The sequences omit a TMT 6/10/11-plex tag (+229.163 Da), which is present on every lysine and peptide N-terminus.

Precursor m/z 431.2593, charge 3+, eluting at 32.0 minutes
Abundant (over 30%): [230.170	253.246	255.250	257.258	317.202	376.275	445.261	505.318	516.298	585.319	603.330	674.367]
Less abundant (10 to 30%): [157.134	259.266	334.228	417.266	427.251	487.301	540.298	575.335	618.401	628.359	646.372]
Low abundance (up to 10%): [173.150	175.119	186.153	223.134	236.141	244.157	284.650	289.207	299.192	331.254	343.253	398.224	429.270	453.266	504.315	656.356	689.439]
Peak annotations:
| m/z | ion |
|---|---|
| 376.275 | y1 +K |
| 505.318 | y2 +E |
| 618.401 | y3 +L |
| 689.439 | y4 +A |
| 317.202 | b1 +S |
| 445.261 | b2 +Q |
| 516.298 | b3 +A |
| 603.330 | b4 +S |
| 674.367 | b5 +A |
| 244.157 | y2-H2O^2 |
| 427.251 | b2-H2O |
| 585.319 | b4-H2O |
| 656.356 | b5-H2O |
| 289.207 | a1 |
| 417.266 | a2 |
| 575.335 | a4 |
| 646.372 | a5 |
| 230.170 | cleaved tag |
Ranked matches:
1. SQASALEK | 0.99
Modified residues: only the fixed ones; Chemical formula: C50[13C]8H100N12[15N]2O18; Error: +0.9 ppm; Share of listed intensity explained: 66%; Cleavages seen: 7 of 7; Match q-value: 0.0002; Measured neutral mass: 1290.756 Da; Order not fixed by the main ion series: none

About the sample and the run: Source species: Lathyrus oleraceus subsp. oleraceus. Experimental condition: material: seed protein isolate. Digest: trypsin. Instrument for these spectra: Q Exactive.